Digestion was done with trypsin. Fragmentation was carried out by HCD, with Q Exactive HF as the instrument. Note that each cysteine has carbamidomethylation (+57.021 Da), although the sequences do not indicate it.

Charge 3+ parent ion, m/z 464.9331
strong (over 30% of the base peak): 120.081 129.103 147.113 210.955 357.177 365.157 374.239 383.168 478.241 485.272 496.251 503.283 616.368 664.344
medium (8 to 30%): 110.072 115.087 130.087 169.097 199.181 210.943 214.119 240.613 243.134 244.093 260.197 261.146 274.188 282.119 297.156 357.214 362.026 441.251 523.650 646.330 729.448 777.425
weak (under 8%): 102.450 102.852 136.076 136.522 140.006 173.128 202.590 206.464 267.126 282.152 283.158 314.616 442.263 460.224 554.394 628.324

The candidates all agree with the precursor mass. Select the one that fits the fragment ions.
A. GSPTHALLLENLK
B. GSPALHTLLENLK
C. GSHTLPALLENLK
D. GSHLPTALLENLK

(C)

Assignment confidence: 99%
Explained peaks: 147.113 -> y1; 260.197 -> y2; 374.239 -> y3; 503.283 -> y4; 616.368 -> y5; 729.448 -> y6; 282.119 -> b3; 383.168 -> b4; 496.251 -> b5; 297.156 -> b6^2; 664.344 -> b7; 777.425 -> b8; 129.103 -> y1-H2O; 130.087 -> y1-NH3; 357.214 -> y3-NH3; 485.272 -> y4-H2O; 365.157 -> b4-H2O; 478.241 -> b5-H2O; 646.330 -> b7-H2O; 169.097 -> int(PA); 243.134 -> int(LE); 244.093 -> int(EN); 357.177 -> int(LEN); 110.072 -> H immonium